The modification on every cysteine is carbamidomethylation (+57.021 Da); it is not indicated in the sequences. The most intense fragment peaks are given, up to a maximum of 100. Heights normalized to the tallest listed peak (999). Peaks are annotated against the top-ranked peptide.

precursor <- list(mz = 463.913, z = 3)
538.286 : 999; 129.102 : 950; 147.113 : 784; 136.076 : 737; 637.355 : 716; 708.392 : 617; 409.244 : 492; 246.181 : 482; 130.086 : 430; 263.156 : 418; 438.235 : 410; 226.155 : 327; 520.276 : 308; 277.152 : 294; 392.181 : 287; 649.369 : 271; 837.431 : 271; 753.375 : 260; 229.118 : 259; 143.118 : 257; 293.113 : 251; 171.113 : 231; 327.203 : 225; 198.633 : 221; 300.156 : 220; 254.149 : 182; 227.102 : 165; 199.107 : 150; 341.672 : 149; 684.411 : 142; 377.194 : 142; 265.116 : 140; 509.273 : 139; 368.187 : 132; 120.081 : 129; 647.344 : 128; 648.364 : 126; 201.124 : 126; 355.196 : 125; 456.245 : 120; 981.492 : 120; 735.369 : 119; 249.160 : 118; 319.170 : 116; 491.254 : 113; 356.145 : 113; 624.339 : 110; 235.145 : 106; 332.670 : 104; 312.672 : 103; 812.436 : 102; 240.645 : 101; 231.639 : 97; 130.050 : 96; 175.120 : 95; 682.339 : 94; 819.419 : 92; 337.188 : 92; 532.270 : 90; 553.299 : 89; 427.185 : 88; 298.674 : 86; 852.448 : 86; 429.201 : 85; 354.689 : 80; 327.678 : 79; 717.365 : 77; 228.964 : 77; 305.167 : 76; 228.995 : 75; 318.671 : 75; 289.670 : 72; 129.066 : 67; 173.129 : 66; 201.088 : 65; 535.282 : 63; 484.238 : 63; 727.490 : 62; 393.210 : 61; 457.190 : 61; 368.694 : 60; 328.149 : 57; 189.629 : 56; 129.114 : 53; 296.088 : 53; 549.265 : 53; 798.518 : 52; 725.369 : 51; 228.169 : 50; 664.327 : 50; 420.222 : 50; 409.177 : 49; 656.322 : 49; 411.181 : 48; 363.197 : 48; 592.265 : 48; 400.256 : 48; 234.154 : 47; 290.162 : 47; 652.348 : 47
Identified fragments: {"y1+": 147.113, "y2+": 246.181, "y3+": 409.244, "y4+": 538.286, "y5+": 637.355, "y6+": 708.392, "y7+": 837.431, "y9++": 532.270, "b2+": 226.155, "b3+": 327.203, "b5+": 553.299, "b5++": 277.152, "b6+": 682.339, "b6++": 341.672, "b7+": 753.375, "b7++": 377.194, "b8+": 852.448, "b9+": 981.492, "b9++": 491.254, "y1-H2O+": 129.102, "y1-NH3+": 130.086, "y2-H2O+": 228.169, "y4-H2O+": 520.276, "y7-H2O+": 819.419, "b5-H2O+": 535.282, "b6-H2O+": 664.327, "b6-H2O++": 332.670, "b7-H2O+": 735.369, "b7-H2O++": 368.187, "AV-CO internal": 143.118, "AV internal": 171.113, "TP internal": 199.107, "EA internal": 201.088, "VE-CO internal": 201.124, "PE internal": 227.102, "VE internal": 229.118, "EY-CO internal": 265.116, "EY internal": 293.113, "EAV internal": 300.156, "TPE internal": 328.149, "PEE internal": 356.145, "VEY internal": 392.181, "PEEA internal": 427.185, "KTPE internal": 456.245, "TPEE internal": 457.190, "imm. Y": 136.076}
Candidates: {"PKTPEEAVEYVK": 0.99}
Modified residues: none | Formula: C63H100N14O21 | Intensity explained: 69% | Residues whose order the peaks leave open: P1-K2, P4-E5

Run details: Recorded for this sample: organism: Metallosphaera javensis; material: whole cells; treatment: none (host monoculture). The sample was digested using trypsin. MS instrument: Orbitrap Exploris 480 | fragmentation: HCD.